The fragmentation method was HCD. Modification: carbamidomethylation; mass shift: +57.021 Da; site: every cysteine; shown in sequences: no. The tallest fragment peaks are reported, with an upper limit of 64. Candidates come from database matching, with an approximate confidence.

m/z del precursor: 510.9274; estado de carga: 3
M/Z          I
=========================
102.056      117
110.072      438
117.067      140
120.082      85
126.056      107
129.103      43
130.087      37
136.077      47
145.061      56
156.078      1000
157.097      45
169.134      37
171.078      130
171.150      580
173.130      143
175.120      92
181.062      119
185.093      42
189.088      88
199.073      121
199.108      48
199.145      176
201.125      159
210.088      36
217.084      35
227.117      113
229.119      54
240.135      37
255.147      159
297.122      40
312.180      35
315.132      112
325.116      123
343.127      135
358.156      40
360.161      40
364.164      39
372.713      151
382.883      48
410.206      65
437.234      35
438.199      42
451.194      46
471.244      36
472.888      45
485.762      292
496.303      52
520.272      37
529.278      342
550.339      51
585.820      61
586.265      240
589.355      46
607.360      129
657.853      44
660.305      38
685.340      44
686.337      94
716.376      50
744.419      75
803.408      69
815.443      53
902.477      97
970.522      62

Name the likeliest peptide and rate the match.
ESGSLSPEHGPVVVH
Match probability: 99%

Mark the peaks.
{"102.056": "a1", "110.072": "H immonium", "117.067": "internal-SG-CO", "145.061": "internal-SG", "156.078": "y1", "157.097": "internal-SP-CO", "171.150": "internal-VV-CO", "173.130": "internal-SL-CO", "185.093": "internal-SP", "189.088": "a2", "199.073": "b2-H2O", "199.145": "internal-VV", "201.125": "internal-SL", "217.084": "b2", "255.147": "y2", "343.127": "b4-H2O", "364.164": "internal-PEH", "372.713": "y7^2", "437.234": "y8^2", "451.194": "internal-SPEH", "485.762": "y9^2", "520.272": "y10-H2O^2", "529.278": "y10^2", "550.339": "y5", "585.820": "y11^2", "607.360": "y6", "657.853": "y13^2", "744.419": "y7", "970.522": "y9"}

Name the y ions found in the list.
y1, y2, y5, y6, y7, y8, y9, y10, y11 and y13.

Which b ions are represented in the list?
b2.